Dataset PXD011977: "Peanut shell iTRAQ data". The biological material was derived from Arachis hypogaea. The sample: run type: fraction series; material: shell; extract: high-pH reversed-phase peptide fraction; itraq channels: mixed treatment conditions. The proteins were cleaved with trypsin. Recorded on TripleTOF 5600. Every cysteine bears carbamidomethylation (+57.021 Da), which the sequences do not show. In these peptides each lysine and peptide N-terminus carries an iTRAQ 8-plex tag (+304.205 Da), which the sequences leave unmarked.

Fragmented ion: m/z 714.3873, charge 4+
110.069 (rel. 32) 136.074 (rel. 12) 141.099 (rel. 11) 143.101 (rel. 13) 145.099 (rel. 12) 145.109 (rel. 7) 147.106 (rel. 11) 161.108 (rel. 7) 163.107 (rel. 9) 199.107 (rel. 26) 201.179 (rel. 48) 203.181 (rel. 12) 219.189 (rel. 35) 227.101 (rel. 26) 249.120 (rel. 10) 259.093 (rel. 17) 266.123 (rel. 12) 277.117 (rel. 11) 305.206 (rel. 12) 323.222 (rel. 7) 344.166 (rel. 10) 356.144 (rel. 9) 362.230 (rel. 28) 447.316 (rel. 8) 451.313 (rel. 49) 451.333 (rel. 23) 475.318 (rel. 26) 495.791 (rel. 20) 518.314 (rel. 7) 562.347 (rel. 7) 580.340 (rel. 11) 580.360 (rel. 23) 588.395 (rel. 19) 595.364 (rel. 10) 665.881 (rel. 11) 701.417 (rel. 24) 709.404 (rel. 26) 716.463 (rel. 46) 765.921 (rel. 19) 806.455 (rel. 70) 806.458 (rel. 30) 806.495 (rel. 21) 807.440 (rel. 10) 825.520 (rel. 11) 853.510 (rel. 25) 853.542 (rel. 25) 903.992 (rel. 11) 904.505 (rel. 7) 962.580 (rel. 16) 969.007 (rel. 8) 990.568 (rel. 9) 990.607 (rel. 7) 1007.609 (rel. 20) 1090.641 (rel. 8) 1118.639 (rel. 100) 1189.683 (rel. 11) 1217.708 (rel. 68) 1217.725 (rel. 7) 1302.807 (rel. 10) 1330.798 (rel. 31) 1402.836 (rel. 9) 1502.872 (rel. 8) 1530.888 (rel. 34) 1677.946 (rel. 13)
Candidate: GILQHHQVIAEFEEIPEEK
Probability correct: 99%
Modified residues: only the fixed ones
Calculated monoisotopic mass: 2853.5486 Da
Mass error: -10.0 ppm
Intensity explained: 64%
Assignments:
immonium H	110.07
PE-CO internal	199.11
PE internal	227.10
EE internal	259.09
QH internal	266.12
EF internal	277.12
PEE internal	356.14
b1	362.23
a2	447.32
y1	451.31
b2	475.32
b6²⁺	495.79
y2-H2O	562.35
y2	580.36
b3	588.40
b10²⁺	701.42
y3	709.40
b4	716.46
y4	806.46
a5	825.52
b5	853.51
b13²⁺	903.99
a6	962.58
b6	990.57
a7	1090.64
b7	1118.64
b8	1217.71
b9	1330.80
a11	1502.87
b11	1530.89
b12	1677.95